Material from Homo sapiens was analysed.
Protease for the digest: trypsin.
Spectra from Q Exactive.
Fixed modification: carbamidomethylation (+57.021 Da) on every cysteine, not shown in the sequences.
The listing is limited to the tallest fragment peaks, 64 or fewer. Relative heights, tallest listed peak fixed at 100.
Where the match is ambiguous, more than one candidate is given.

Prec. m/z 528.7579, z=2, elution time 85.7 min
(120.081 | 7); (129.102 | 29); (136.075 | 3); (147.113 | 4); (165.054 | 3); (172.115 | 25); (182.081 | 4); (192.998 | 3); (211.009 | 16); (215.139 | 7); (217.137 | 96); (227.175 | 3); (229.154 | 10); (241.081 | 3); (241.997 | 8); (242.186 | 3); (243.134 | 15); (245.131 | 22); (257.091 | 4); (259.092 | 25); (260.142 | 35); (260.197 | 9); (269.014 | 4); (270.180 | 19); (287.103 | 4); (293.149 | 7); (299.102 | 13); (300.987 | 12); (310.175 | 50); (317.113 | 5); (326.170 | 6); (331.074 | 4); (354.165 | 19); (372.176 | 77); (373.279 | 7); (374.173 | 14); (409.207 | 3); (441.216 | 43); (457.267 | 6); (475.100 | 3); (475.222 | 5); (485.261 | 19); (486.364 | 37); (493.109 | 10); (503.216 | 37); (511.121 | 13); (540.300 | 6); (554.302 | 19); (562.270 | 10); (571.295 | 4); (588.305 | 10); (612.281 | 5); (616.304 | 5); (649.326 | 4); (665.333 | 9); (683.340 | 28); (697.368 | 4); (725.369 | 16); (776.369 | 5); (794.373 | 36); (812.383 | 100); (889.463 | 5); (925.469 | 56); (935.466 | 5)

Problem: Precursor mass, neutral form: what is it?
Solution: In daltons, 1055.501, from (m/z − 1.00728) × 2.

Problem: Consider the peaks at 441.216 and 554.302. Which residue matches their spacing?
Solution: Difference 113.086, in line with leucine or isoleucine (L/I) (residue mass 113.084).

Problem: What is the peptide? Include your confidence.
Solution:
1) MLEEIMKY (confidence 99%)

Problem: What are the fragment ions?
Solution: y1 182.081, y2 310.175, y3 441.216, y4 554.302, y5 683.340, y6 812.383, y7 925.469, b2 245.131, b3 374.173, b4 503.216, b5 616.304, y2-NH3 293.149, y5-H2O 665.333, y6-H2O 794.373, a2 217.137, a4 475.222, a5 588.305, int(LE-CO) 215.139, int(EE-H2O) 241.081, int(LE) 243.134, int(EE) 259.092, int(MK) 260.142, int(LEE-H2O) 354.165, int(LEE) 372.176, int(LEEI) 485.261, immonium Y 136.075

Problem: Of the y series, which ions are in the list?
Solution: y1, y2, y3, y4, y5, y6 and y7.

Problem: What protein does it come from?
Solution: Fibrinogen gamma chain (FGG, P02679), residues 115 to 122.

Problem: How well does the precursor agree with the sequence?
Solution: By calculation the m/z is 528.7588, which means an error of -1.8 ppm.

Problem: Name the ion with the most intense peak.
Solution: The peak at m/z 812.383 belongs to y6, i.e. the last 6 residues (EEIMKY), charge 1+.